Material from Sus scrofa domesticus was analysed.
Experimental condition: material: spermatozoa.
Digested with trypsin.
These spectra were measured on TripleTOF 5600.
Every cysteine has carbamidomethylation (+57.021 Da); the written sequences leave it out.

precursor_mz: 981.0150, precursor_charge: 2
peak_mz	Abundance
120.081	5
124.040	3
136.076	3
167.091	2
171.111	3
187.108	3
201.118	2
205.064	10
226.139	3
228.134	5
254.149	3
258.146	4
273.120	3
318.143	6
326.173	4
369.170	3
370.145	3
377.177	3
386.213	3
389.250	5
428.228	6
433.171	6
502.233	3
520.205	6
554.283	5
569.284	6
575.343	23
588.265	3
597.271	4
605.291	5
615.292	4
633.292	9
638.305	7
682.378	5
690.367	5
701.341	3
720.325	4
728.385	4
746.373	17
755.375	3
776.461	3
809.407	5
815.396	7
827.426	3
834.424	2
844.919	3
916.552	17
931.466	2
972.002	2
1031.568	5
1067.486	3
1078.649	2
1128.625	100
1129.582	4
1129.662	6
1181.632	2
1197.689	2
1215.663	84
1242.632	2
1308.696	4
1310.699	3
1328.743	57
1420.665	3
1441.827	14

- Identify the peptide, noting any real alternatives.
  GM(+15.99)IDSLLSPDLLDSVLTR (99%)

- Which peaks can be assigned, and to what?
  y10 (1128.625), y11 (1215.663), y12 (1328.743), y5 (575.343), b7 (746.373), y8 (916.552), y13 (1441.827), b2 (205.064), b6 (633.292), b8-H2O (815.396), b4 (433.171), b3 (318.143), b5 (520.205), internal PDLLD (554.283), a6 (605.291), y3 (389.250), y9 (1031.568), b7-CH4SO (682.378), y6 (690.367), internal PDL (326.173), b3-CH4SO (254.149), internal SV (187.108), prec-H2O^2+ (972.002)

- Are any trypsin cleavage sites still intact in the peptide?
  The peptide contains none.

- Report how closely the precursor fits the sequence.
  The m/z should be 981.0166 in theory, so the error is -1.7 ppm.

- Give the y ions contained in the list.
  y3, y5, y6, y8, y9, y10, y11, y12 and y13.

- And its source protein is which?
  Serpin family E member 2 (SERPINE2, A0A8D0MM96), residues 214 to 231 (other genes whose proteins hold it: 5).